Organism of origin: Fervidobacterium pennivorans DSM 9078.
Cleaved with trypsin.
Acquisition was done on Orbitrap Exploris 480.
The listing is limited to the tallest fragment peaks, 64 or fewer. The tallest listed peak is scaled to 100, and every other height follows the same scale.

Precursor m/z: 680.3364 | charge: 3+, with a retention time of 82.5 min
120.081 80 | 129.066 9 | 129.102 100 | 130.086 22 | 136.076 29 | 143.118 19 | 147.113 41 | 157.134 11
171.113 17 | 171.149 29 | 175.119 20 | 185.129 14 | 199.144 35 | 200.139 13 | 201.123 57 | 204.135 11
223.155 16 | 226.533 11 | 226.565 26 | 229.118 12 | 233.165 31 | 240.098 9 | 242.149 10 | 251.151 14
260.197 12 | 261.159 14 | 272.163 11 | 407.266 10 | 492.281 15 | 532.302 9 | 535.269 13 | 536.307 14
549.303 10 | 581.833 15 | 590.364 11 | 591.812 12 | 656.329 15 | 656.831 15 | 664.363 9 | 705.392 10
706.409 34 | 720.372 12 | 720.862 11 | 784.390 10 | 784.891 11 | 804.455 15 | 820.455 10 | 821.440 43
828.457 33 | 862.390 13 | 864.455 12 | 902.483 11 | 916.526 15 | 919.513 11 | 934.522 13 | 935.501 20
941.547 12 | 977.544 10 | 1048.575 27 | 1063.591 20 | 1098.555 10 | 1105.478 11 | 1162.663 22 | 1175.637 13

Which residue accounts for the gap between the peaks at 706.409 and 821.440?
gap=115.031; residue=aspartate (D); residue mass=115.027

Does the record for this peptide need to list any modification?
None.

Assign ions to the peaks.
imm. F (120.081), y1-H2O (129.102), y1-NH3 (130.086), y1 (147.113), a2 (201.123), y3++ (204.135), b2 (229.118), y2 (260.197), y3 (407.266), y4 (536.307), y6 (706.409), y7 (821.440), b7 (862.390), y8 (934.522), y9 (1048.575), b9 (1105.478)

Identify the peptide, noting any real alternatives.
DIKFENDENLDGIEFIK
Posterior probability: 0.99

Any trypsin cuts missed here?
Cleavage was missed after K3, for a total of 1.

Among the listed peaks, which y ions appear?
y1, y2, y3, y4, y6, y7, y8 and y9.